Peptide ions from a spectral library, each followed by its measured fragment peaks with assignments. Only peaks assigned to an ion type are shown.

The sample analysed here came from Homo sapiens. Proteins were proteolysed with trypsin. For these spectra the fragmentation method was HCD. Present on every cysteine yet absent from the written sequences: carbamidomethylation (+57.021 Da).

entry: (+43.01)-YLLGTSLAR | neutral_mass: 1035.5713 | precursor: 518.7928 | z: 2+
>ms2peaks
136.076;51 (immonium Y)
158.092;8 (y1-NH3)
173.128;5 (int SL-CO)
175.119;37 (y1)
179.081;69 (a1)
199.181;6 (int LL-CO)
201.124;4 (int SL)
207.076;100 (b1)
227.176;3 (int LL)
292.164;2 (a2)
320.160;32 (b2)
446.271;7 (y4)
547.321;9 (y5)
586.331;10 (y6-H2O)
604.341;91 (y6)
699.418;6 (y7-H2O)
700.400;4 (y7-NH3)
717.425;70 (y7)
830.504;20 (y8)
Posterior probability: 0.99

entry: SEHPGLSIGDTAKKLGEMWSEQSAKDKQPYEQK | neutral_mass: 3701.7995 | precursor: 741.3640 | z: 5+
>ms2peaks
257.159;17 (y2-H2O)
258.144;33 (y2-NH3)
268.165;11 (int PGL)
275.171;23 (y2)
336.130;46 (b3-H2O)
354.140;100 (b3)
386.202;13 (y3-H2O)
404.214;13 (y3)
567.277;12 (y4)
621.297;23 (b6)
661.338;18 (y11 2+)
664.329;96 (y5)
690.320;30 (b7-H2O)
708.331;55 (b7)
716.857;18 (y12-NH3 2+)
725.369;20 (y12 2+)
775.366;14 (y6-NH3)
789.883;19 (y13 2+)
792.392;14 (y6)
803.407;11 (b8-H2O)
821.423;14 (b8)
824.898;13 (y14-NH3 2+)
833.406;80 (y14 2+)
878.438;13 (b9)
917.940;11 (b18-NH3 2+)
920.477;14 (y7)
926.451;34 (precursor 4+)
942.469;13 (y24 3+)
961.468;34 (y25 3+)
993.462;19 (b10)
1035.501;24 (y8)
1084.993;13 (y18 2+)
1141.536;12 (y19 2+)
1163.606;11 (y9)
Posterior probability: 0.99